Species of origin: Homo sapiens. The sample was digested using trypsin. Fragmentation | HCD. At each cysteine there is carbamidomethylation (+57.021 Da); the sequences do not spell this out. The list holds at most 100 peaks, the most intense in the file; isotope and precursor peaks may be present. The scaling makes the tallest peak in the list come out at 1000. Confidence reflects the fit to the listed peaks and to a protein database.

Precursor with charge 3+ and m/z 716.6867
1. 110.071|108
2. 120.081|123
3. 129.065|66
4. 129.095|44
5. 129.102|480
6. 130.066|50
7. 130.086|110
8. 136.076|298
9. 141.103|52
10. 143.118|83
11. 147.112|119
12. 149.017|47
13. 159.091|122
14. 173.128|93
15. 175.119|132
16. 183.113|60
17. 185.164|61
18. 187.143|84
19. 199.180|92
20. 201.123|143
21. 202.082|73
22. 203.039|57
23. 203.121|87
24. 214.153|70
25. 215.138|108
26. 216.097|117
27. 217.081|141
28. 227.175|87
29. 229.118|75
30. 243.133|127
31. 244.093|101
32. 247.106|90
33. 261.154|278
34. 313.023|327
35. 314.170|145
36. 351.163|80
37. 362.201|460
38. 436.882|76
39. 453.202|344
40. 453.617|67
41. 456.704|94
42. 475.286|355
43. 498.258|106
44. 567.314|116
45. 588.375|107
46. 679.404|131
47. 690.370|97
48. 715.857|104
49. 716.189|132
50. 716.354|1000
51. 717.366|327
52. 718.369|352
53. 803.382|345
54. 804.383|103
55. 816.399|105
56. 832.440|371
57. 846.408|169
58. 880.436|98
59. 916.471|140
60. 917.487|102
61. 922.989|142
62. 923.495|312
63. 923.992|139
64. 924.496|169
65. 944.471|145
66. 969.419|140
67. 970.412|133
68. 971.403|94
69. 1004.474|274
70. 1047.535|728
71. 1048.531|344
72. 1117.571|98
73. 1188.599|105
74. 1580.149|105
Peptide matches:
  QLSEEQNTGISQDEILTNK picked at isotope +1, probability 90%
Molecular formula: C88H147N25O37 | Share of listed intensity explained: 36% | Cleavages seen: 7 of 18 | Observed mass: 2147.038 Da (M+1 peak)
Fragment matches: y1 147.112, y2 261.154, y3 362.201, y4 475.286, y5 588.375, y7 832.440, y9 1047.535, y1-H2O 129.102, y1-NH3 130.086, b9-H2O 969.419, a2 214.153, parent 3+ 716.354, y9 13C 1048.531